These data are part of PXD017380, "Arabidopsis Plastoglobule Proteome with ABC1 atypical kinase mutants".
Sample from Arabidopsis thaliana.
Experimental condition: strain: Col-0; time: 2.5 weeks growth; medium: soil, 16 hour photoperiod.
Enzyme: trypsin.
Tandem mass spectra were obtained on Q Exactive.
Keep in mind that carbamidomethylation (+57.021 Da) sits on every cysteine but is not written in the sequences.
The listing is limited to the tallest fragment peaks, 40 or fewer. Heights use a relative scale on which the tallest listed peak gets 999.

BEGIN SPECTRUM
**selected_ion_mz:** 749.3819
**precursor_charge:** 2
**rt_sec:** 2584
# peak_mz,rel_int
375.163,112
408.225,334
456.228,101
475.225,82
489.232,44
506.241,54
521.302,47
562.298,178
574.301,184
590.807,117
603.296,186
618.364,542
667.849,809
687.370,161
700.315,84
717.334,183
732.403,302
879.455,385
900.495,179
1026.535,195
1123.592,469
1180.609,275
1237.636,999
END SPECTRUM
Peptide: YPGGPFFNPLGFGK [0.99]
Theoretical neutral mass: 1496.7452 Da | Share of listed intensity explained: 80% | Bond coverage: 10 of 13 | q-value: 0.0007 | Source protein: Photosystem I chlorophyll a/b-binding protein 3-1, chloroplastic (LHCA3, Q9SY97) | Taxon: Arabidopsis thaliana | Peptide ends: one end was not made by the enzyme | Residues the ladder does not order: G11-K14
Explained peaks: 1237.636 is y12, 667.849 is y13++, 618.364 is y6, 1123.592 is y10, 879.455 is y8, 408.225 is y4, 732.403 is y7, 1180.609 is y11, 1026.535 is y9, 562.298 is y10++, 590.807 is y11++, 375.163 is b4, 506.241 is internal-PFFN, 521.302 is y5